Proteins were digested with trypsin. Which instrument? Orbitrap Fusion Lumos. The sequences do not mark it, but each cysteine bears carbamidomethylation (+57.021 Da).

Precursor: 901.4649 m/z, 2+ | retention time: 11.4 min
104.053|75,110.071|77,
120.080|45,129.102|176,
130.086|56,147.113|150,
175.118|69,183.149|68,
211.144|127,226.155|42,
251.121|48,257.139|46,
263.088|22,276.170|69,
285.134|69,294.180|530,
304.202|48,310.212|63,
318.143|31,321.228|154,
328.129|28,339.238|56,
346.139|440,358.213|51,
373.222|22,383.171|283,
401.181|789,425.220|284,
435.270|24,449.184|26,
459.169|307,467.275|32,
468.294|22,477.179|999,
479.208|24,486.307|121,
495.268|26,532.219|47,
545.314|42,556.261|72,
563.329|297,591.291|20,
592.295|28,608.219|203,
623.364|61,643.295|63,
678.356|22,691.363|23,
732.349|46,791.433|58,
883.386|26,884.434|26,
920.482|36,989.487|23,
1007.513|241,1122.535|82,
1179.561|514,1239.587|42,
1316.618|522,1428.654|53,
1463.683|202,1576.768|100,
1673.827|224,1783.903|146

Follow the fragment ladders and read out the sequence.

A precursor at m/z 901.4649 with charge 2+ means a neutral mass of 1800.915 Da.

The y-ion series, read from the C-terminus, with a start of 19.018 (water plus a proton):
y1 175.118: +156.100 = R
y3 435.270: +260.152 = maybe F + L/I; order not shown
y4 563.329: +128.059 = Q
y5 678.356: +115.027 = D
y6 791.433: +113.077 = L/I
y7 920.482: +129.049 = E
y8 1007.513: +87.031 = S
y9 1122.535: +115.022 = D
y10 1179.561: +57.026 = G
y11 1316.618: +137.057 = H
y12 1463.683: +147.065 = F
y13 1576.768: +113.085 = L/I
y14 1673.827: +97.059 = P
Difference between MH+ and the last y ion: 128.10 = K

We read the b series from the N-terminus, starting from a proton (1.007):
b2 226.155: +225.148 = maybe K + P; order not shown
b3 339.238: +113.083 = L/I
b4 486.307: +147.069 = F
b5 623.364: +137.057 = H
b? 1239.587: +616.223 = a gap, left open

From these steps alone: KPLFHGDSELDQ[260.152 Da]R. Any L could be I.

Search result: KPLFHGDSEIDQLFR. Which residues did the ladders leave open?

260.152 = LF (calculated 260.152)
The whole peptide comes to 1800.916 Da, against 1800.915 measured.

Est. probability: 99%
Peak annotations: 175.118 y1 +R; 435.270 y3 +LF; 563.329 y4 +Q; 678.356 y5 +D; 791.433 y6 +I; 920.482 y7 +E; 1007.513 y8 +S; 1122.535 y9 +D; 1179.561 y10 +G; 1316.618 y11 +H; 1463.683 y12 +F; 732.349 y12++; 1576.768 y13 +L; 1673.827 y14 +P; 226.155 b2 +KP; 339.238 b3 +L; 486.307 b4 +F; 623.364 b5 +H; 1239.587 b11; 545.314 y4-H2O; 321.228 b3-H2O; 468.294 b4-H2O; 358.213 PLF internal; 495.268 PLFH internal; 110.071 imm(H); 120.080 imm(F)